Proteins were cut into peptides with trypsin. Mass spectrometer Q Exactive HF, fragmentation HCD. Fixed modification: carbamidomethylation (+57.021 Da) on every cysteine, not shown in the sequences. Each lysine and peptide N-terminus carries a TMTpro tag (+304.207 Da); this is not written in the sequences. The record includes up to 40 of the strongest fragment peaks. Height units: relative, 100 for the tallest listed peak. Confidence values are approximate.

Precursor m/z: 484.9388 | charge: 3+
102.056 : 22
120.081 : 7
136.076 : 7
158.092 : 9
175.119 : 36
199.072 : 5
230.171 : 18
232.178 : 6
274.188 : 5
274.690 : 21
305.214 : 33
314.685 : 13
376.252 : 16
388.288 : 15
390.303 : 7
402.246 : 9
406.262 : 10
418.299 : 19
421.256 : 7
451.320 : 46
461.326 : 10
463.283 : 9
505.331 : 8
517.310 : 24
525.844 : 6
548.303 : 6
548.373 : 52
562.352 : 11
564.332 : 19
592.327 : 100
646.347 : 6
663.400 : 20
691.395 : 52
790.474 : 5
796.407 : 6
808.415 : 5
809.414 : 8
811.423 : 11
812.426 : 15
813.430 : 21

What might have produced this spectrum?
#1 LSGTGSEGATIR - 0.99

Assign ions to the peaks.
175.119 → y1
305.214 → intact tag
517.310 → y5
102.056 → imm E
663.400 → b4
418.299 → b1
562.352 → b3
158.092 → y1-17
505.331 → b2
390.303 → a1
646.347 → y6

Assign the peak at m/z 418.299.
The ion at m/z 418.299 is b1, corresponding to the first residue (L), charge 1+.